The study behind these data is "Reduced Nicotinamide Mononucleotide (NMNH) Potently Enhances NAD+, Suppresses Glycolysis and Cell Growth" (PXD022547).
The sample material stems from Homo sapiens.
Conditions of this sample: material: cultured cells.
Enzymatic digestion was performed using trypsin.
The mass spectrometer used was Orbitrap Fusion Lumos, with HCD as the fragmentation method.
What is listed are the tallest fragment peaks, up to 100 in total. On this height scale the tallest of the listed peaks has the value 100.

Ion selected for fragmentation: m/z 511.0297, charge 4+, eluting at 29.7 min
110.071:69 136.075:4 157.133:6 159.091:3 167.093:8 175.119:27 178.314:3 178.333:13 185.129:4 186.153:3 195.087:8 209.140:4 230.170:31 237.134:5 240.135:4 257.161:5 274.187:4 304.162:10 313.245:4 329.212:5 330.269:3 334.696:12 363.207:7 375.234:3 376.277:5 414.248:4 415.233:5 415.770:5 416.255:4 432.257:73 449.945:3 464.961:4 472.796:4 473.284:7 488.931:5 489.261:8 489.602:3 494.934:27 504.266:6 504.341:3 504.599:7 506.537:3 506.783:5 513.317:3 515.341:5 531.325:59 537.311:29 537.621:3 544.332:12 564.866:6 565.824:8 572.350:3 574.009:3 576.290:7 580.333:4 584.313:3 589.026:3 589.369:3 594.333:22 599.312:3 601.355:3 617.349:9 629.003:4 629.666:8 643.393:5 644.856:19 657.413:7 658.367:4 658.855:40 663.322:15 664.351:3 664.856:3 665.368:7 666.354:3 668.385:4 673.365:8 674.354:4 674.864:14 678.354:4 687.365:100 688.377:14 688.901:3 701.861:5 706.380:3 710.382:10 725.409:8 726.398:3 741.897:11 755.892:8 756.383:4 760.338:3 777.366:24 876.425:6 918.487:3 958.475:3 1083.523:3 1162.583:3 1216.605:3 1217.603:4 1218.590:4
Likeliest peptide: (tmt)-WGK(tmt)QDGGEGHVGTVR (confidence 99%)
Modified residues: a TMT 6/10/11-plex tag on the N-terminus and a TMT 6/10/11-plex tag on K3
Elemental formula: C83[13C]8H143N25[15N]2O26
Share of listed intensity explained: 59%
Bonds covered: 13 of 14
Neutral mass: 2040.090 Da
Order not shown by the fragments: G2-K3
What each peak is:
687.365	b9(2+)
432.257	y4
110.071	H immonium
531.325	y5
658.855	b8(2+)
230.170	intact tag
537.311	b5(2+)
175.119	y1
594.333	b7(2+)
334.696	y6(2+)
195.087	int GH
565.824	b6(2+)
167.093	int GH-CO
755.892	b10(2+)
725.409	y7
504.599	b10(3+)+i
363.207	y7(2+)
504.266	b10(3+)
415.233	y4-NH3
257.161	y2-NH3
415.770	b3(2+)
237.134	int HV
668.385	y6
209.140	int HV-CO
416.255	b1
274.187	y2
414.248	y4-H2O
678.354	b9-H2O(2+)
375.234	y3
159.091	W immonium
513.317	y5-H2O
1083.523	y11
601.355	int K(tmt)QD